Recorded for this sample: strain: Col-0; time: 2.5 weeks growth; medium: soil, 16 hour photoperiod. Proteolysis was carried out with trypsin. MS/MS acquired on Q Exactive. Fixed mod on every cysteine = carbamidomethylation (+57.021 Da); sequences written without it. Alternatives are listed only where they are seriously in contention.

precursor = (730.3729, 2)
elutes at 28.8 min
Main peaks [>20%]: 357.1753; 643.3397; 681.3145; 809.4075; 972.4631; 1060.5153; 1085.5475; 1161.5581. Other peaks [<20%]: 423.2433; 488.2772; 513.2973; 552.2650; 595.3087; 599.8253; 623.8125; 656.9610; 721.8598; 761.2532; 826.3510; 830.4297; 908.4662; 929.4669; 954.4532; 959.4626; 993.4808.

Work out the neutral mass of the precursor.
M = (m/z − 1.00728) × 2 = 1458.731 Da.

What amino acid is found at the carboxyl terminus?
K = lysine.

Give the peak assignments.
357.18,b4-H2O
488.28,b5
552.27,y4
599.83,y9²⁺
643.34,y10²⁺
681.31,y5
721.86,prec-NH3²⁺
809.41,y6
908.47,b8
954.45,y7-H2O
972.46,y7
1085.55,y8

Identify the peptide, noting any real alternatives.
SSSLLYKEEFEK - 99%

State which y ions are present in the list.
y4, y5, y6, y7, y8, y9 and y10.